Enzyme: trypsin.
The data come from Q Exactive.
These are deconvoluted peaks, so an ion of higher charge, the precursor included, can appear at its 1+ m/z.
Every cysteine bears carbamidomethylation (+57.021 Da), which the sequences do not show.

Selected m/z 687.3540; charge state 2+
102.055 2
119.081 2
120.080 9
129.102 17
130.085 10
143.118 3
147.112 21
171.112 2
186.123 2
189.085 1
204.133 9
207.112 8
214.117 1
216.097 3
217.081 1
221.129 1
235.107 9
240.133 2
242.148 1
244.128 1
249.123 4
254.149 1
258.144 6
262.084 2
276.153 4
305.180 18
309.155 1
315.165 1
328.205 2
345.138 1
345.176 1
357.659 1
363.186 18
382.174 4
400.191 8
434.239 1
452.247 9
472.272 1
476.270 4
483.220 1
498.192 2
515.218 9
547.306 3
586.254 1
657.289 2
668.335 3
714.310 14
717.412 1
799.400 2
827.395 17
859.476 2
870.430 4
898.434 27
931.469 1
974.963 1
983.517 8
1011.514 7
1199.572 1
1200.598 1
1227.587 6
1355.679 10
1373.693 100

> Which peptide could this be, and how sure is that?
{"RAGDDAAGLAISEK": "99%"}

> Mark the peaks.
ion	m/z
y1 +K	147.112
y2 +E	276.153
y3 +S	363.186
y4 +I	476.270
y5 +A	547.306
y7 +GL	717.412
y9 +AA	859.476
b4	400.191
b5 +D	515.218
b6 +A	586.254
b7 +A	657.289
b8 +G	714.310
b8^2+	357.659
b9 +L	827.395
b10 +A	898.434
b11 +I	1011.514
b13 +SE	1227.587
y1-H2O	129.102
y1-NH3	130.085
y2-H2O	258.144
y3-H2O	345.176
y13-H2O	1199.572
b5-NH3	498.192
a9	799.400
a11	983.517
precursor	1373.693
internal AGL	242.148
imm E	102.055